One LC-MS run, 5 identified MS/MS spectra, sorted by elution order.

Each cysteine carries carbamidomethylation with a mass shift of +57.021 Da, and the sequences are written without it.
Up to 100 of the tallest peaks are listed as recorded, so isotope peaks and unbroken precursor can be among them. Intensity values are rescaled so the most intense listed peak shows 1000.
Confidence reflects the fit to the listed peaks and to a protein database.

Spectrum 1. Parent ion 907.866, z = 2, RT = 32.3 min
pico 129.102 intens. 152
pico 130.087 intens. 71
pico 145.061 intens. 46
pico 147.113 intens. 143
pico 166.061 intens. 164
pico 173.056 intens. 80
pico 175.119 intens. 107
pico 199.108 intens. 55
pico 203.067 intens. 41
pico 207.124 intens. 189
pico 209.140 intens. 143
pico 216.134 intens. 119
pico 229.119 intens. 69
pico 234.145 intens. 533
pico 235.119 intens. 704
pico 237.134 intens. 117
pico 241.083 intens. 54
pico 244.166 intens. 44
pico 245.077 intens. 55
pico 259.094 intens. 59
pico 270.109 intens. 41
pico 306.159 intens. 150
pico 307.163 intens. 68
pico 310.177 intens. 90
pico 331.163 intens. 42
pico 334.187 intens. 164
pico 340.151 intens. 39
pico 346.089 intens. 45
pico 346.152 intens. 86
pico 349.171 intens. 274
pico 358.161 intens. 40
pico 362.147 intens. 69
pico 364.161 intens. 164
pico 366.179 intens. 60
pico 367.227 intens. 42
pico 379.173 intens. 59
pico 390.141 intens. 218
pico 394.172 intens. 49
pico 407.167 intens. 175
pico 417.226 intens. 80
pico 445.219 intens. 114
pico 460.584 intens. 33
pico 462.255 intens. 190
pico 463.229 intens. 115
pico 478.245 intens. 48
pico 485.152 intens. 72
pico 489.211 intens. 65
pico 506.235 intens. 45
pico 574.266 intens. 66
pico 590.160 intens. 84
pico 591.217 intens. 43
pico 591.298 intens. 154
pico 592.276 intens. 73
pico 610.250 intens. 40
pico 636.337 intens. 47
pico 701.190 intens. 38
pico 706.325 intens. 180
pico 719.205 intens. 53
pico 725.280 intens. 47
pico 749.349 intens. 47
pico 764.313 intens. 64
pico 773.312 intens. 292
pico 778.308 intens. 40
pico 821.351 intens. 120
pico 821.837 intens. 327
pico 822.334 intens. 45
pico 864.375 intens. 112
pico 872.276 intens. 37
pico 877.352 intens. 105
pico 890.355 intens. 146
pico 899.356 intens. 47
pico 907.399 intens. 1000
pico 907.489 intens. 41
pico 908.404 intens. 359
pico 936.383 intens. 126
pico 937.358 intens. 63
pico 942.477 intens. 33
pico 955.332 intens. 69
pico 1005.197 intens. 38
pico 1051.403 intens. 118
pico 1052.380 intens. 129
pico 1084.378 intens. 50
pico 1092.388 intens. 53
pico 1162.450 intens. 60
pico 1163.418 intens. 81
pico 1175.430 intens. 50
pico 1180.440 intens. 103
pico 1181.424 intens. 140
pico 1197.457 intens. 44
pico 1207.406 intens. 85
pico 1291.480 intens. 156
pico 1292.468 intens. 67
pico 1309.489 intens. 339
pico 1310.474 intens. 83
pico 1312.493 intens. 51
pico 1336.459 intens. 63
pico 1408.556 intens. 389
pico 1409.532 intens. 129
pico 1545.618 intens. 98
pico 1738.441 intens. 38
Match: [Carbamyl]-EPHVEEDDDDELDSK
Est. probability: 99%
Theoretical neutral mass: 1813.7126 Da
Assignments:
235.119: PH internal
234.145: y2+
1408.556: y12+
1309.489: y11+
821.837: y14++
773.312: y13++
349.171: y3+
462.255: y4+
207.124: PH-CO internal
706.325: y6+
407.167: b3+
334.187: PHV internal
1291.480: y11-H2O+
591.298: y5+
129.102: y1-H2O+
147.113: y1+
209.140: HV-CO internal
936.383: y8+
821.351: y7+
216.134: y2-H2O+
1051.403: y9+
237.134: HV internal
463.229: PHVE internal
1180.440: y10+
1545.618: y13+
1163.418: y10-NH3+
173.056: b1+
592.276: PHVEE internal
130.087: y1-NH3+
229.119: VE internal
1292.468: y11-NH3+
574.266: y5-NH3+
764.313: b6+
366.179: HVE internal
259.094: EE internal
379.173: a3+
245.077: ED internal
241.083: EE-H2O internal
899.356: precursor-NH3++
145.061: a1+
506.235: b4+
822.334: y14++ isotope
346.089: DDD internal
331.163: y3-H2O+
203.067: DS internal
270.109: b2+
358.161: VEE internal
340.151: VEE-H2O internal

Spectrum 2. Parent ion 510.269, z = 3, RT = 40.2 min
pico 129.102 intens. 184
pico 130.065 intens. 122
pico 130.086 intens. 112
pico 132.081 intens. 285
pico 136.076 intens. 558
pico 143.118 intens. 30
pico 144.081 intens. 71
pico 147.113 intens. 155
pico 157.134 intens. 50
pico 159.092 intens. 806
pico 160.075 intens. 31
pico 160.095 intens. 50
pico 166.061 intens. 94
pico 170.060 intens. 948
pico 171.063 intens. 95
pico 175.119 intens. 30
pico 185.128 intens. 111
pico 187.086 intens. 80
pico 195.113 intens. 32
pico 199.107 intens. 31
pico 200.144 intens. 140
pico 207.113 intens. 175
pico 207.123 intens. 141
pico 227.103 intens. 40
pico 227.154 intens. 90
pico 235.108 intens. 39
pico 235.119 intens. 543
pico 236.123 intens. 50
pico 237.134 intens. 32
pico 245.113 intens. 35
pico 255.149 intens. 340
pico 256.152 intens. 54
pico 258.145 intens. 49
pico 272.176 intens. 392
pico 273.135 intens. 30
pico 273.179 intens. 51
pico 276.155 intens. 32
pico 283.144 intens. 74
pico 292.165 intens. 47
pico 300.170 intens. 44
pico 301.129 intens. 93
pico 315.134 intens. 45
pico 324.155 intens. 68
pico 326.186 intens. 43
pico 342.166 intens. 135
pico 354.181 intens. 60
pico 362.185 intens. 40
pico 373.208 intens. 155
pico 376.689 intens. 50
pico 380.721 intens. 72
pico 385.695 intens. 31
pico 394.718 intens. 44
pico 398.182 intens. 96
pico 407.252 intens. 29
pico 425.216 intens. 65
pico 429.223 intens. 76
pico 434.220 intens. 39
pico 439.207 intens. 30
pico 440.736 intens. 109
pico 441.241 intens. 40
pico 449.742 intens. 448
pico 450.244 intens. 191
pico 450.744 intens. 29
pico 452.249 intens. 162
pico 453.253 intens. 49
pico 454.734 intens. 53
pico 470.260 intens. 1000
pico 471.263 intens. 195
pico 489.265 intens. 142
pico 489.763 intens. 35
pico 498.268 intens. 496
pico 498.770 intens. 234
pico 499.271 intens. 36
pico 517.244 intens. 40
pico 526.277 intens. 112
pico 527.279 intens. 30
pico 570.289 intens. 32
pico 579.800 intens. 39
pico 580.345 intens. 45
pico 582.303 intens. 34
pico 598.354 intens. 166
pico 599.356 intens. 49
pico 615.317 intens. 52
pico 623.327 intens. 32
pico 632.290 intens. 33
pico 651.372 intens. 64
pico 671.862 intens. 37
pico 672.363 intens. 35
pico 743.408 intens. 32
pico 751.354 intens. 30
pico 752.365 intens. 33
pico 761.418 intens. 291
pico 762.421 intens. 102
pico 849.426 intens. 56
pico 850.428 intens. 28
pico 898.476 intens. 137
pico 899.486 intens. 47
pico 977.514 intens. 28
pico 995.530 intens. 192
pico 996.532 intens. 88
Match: WLAYPHYKPPEK
Est. probability: 99%
Theoretical neutral mass: 1527.7874 Da
Assignments:
470.260: y4+
159.092: Imm-W
136.076: Imm-Y
235.119: PH internal
498.268: y8++
449.742: y7++
272.176: a2+
761.418: y6+
498.770: y8++ isotope
471.263: y4+ isotope
995.530: y8+
450.244: y7++ isotope
129.102: y1-H2O+
207.113: AY-CO internal
598.354: y5+
452.249: y4-H2O+
373.208: y3+
147.113: y1+
489.265: y8-H2O++
207.123: PH-CO internal
898.476: y7+
526.277: PHYK internal
130.086: y1-NH3+
185.128: LA internal
440.736: y7-H2O++
762.421: y6+ isotope
398.182: YPH internal
301.129: HY internal
996.532: y8+ isotope
429.223: HYK internal
324.155: PPE internal
615.317: y10++
273.179: a2+ isotope
157.134: LA-CO internal
236.123: PH internal isotope
160.095: Imm-W isotope
599.356: y5+ isotope
453.253: y4-H2O+ isotope
258.145: y2-H2O+
899.486: y7+ isotope
292.165: YK internal
580.345: y5-H2O+
300.170: b2+
227.103: PE internal
441.241: y7-H2O++ isotope
235.108: AY internal
579.800: y9++
671.862: y11++
499.271: y8++ 2nd isotope
489.763: y8-H2O++ isotope
672.363: y11++ isotope
623.327: PHYKP internal
195.113: PP internal
276.155: y2+
570.289: b9-NH3++
743.408: y6-H2O+
199.107: PE-CO internal
527.279: PHYK internal isotope
273.135: HY-CO internal
450.744: y7++ 2nd isotope
977.514: y8-H2O+

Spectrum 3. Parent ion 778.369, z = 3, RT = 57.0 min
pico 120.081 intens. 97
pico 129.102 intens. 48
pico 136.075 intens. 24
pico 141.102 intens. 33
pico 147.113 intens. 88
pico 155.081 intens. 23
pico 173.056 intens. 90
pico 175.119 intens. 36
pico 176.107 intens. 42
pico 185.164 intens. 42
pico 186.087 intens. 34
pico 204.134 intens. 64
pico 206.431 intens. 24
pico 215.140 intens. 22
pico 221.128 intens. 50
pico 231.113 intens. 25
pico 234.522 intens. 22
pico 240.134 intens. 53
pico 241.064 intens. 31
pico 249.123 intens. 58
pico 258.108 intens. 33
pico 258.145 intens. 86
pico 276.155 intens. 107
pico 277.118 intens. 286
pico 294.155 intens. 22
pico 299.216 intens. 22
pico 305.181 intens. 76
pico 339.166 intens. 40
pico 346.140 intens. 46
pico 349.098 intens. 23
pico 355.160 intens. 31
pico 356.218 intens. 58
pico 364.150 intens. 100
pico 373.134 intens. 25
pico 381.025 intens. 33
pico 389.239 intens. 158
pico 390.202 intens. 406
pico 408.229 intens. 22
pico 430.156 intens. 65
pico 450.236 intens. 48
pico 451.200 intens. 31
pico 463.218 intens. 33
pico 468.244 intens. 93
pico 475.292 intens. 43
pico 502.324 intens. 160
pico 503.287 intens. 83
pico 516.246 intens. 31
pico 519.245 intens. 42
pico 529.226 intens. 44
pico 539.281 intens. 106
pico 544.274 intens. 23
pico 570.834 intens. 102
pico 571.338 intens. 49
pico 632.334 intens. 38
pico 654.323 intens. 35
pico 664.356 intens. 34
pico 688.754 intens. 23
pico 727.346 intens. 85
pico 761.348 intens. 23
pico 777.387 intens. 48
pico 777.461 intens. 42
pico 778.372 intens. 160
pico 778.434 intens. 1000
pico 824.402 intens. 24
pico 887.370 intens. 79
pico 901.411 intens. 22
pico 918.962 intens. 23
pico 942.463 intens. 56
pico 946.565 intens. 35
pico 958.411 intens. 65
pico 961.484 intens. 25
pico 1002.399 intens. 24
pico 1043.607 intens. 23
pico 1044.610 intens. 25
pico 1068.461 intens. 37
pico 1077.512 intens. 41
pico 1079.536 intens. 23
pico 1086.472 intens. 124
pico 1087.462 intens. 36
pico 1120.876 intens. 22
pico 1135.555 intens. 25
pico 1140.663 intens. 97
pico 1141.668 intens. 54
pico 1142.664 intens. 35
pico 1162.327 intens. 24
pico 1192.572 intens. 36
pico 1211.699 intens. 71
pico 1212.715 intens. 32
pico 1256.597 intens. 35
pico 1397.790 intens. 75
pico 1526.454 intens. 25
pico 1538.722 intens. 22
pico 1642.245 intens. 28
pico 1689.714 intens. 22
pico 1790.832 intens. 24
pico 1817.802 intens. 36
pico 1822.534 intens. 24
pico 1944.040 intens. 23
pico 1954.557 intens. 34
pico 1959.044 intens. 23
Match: FTDVATGSLGQGLGAACGMAYTGK
Est. probability: 99%
Theoretical neutral mass: 2332.0828 Da
Assignments:
778.372: precursor+++
1086.472: y11+
539.281: y5+
364.150: b3+
120.081: Imm-F
468.244: y4+
147.113: y1+
258.145: GSL internal
727.346: y7+
887.370: y8+
305.181: y3+
958.411: y9+
204.134: y2+
249.123: b2+
240.134: GSL-H2O internal
221.128: a2+
450.236: y4-H2O+
129.102: y1-H2O+
346.140: b3-H2O+
1077.512: b11+
1068.461: y11-H2O+
463.218: b4+
516.246: b5-H2O+
231.113: b2-H2O+
136.075: Imm-Y
349.098: CGM internal
761.348: b8-H2O+

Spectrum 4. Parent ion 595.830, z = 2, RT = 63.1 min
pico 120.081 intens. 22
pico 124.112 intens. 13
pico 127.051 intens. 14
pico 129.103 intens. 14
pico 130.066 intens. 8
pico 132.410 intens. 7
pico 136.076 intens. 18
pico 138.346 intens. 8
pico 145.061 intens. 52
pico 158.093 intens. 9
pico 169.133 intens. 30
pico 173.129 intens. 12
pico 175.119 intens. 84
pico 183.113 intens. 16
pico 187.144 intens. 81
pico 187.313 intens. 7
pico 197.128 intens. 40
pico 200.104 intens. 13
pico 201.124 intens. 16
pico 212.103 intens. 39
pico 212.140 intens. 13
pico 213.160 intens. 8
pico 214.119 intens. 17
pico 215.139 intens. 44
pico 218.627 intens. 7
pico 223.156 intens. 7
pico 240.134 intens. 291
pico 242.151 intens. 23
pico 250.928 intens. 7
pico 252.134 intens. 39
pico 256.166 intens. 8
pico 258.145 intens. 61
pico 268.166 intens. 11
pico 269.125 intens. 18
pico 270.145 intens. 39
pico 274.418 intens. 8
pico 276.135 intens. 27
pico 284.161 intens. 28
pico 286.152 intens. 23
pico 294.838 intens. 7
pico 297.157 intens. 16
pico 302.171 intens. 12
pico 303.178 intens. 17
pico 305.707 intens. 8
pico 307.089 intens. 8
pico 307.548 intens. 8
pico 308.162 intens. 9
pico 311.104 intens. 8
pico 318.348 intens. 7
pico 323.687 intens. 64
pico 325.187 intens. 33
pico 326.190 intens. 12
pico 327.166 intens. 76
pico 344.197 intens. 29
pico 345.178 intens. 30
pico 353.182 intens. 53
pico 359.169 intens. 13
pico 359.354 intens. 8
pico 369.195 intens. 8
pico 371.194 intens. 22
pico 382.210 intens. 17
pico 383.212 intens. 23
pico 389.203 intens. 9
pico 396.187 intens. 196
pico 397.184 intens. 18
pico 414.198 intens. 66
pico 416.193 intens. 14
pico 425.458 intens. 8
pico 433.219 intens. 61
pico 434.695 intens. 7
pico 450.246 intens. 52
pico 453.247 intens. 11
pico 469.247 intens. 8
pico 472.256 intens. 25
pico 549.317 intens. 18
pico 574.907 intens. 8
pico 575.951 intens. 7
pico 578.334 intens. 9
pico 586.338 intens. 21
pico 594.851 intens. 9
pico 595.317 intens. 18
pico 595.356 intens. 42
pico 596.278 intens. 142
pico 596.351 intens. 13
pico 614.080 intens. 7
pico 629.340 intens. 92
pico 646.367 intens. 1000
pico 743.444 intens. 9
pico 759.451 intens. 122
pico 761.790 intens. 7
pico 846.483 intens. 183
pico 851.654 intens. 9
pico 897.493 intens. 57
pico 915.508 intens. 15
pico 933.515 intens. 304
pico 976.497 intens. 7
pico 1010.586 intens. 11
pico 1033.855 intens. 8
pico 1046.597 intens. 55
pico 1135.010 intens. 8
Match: [Carbamyl]-TLSSIPVFQR
Est. probability: 99%
Theoretical neutral mass: 1189.6455 Da
Assignments:
646.367: y5+
933.515: y8+
240.134: b2-H2O+
846.483: y7+
759.451: y6+
629.340: y5-NH3+
175.119: y1+
327.166: b3-H2O+
414.198: b4-H2O+
323.687: y5++
258.145: b2+
433.219: y3-NH3+
1046.597: y9+
450.246: y3+
145.061: b1+
197.128: PV internal
345.178: b3+
169.133: PV-CO internal
344.197: PVF internal
276.135: FQ internal
472.256: PVFQ internal
286.152: y2-NH3+
120.081: Imm-F
549.317: y4+
303.178: y2+
183.113: LS-H2O internal
201.124: LS internal
915.508: y8-H2O+
173.129: LS-CO internal
158.093: y1-NH3+

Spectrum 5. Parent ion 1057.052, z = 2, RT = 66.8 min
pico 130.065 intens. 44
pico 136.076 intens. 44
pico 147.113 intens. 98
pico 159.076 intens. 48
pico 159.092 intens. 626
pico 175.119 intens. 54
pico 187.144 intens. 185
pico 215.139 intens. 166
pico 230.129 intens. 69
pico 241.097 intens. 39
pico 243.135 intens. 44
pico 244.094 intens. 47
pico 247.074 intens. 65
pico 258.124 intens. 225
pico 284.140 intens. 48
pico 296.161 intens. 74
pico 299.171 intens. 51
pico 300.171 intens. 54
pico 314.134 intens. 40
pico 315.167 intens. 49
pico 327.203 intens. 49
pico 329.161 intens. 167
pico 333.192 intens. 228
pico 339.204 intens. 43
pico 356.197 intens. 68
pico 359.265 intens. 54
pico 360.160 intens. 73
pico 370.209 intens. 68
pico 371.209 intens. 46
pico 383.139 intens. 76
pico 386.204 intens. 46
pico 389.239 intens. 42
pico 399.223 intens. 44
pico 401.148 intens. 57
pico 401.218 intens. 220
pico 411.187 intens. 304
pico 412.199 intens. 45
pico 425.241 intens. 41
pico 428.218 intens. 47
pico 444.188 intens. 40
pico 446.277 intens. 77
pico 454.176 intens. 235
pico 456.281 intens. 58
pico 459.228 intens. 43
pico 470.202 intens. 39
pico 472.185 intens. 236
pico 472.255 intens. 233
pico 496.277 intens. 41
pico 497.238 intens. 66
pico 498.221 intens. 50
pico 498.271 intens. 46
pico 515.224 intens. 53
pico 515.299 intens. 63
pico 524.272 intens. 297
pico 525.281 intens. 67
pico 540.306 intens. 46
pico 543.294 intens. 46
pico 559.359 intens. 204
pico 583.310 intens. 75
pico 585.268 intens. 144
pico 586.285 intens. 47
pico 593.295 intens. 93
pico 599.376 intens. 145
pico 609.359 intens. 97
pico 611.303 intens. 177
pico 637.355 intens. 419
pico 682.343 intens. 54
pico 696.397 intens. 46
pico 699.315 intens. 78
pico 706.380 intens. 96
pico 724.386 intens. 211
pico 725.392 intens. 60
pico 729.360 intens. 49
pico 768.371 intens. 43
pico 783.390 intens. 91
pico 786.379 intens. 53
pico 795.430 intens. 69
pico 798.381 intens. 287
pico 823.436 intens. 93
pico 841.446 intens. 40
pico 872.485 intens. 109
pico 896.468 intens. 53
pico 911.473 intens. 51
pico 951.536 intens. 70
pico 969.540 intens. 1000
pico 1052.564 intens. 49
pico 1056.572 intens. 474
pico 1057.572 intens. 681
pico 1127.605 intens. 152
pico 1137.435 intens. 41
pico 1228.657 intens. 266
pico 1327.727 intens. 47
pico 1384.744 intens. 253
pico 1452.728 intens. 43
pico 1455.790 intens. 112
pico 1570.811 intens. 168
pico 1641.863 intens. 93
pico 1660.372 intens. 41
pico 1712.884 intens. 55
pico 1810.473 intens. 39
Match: TIWAAN[Deamidated]AGVTASPPTDLIWK
Est. probability: 99%
Theoretical neutral mass: 2112.0892 Da
Assignments:
969.540: y8+
159.092: Imm-W
637.355: PPTDLI internal
411.187: PPTD internal
524.272: PPTDL internal
1228.657: y11+
1384.744: y13+
472.255: b4+
333.192: y2+
258.124: WA internal
401.218: b3+
559.359: y4+
187.144: a2+
1570.811: y15+
329.161: WAA internal
215.139: b2+
1127.605: y10+
1455.790: y14+
872.485: y7+
147.113: y1+
1641.863: y16+
446.277: y3+
296.161: PPT internal
951.536: y8-H2O+
230.129: WA-CO internal
515.299: a5+
1712.884: y17+
300.171: IW internal
786.379: b8+
729.360: b7+
159.076: AS internal
244.094: N[Deamidated]AG internal
1327.727: y12+
540.306: PTDLI internal
543.294: b5+
371.209: IWA internal
768.371: b8-H2O+
314.134: PTD internal
444.188: WAAN[Deamidated] internal

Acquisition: The analysed material came from Homo sapiens. Sample conditions: clinical group: histologically normal; time: adult; material: CD4+ T cells; extract: basic reversed-phase peptide fractionation; method: basic reversed-phase fractionation, LTQ Orbitrap Elite; fraction: 13. Which fragmentation method? HCD.